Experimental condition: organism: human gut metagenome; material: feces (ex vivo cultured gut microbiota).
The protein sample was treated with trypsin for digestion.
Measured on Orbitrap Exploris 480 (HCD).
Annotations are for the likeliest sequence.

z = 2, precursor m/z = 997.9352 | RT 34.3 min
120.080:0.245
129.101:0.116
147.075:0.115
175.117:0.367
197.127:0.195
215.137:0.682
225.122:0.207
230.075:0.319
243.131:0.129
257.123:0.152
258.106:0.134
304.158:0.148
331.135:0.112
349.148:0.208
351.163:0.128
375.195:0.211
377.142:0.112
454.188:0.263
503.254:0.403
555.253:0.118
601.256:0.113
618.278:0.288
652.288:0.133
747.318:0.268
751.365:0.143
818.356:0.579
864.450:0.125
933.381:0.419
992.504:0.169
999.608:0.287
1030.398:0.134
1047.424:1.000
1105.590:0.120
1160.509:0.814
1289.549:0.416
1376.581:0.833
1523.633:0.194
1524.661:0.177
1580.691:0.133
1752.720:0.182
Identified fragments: 175.12 y1 | 304.16 y2 | 375.20 y3 | 503.25 y4 | 618.28 y5 | 747.32 y6 | 818.36 y7 | 933.38 y8 | 1047.42 y9 | 1160.51 y10 | 1289.55 y11 | 1376.58 y12 | 1752.72 y16 | 243.13 b2 | 1030.40 y9-NH3 | 225.12 b2-H2O | 454.19 b5-H2O | 601.26 b6-H2O | 215.14 a2 | 230.08 int(ND) | 377.14 int(GN(+0.98)GF) | 120.08 immonium F
ID: EIGN(+0.98)GFSELNDAEDQAER
Estimated confidence: probable
Modified residues: deamidation on N4; Chemical formula: C81H123N23O36; Calculated mass: 1993.8501 Da; Precursor error: +2.9 ppm; Bond coverage: 13 of 17; Neutral mass: 1993.856 Da; Order not fixed by the main ion series: E1-I2, G3-F6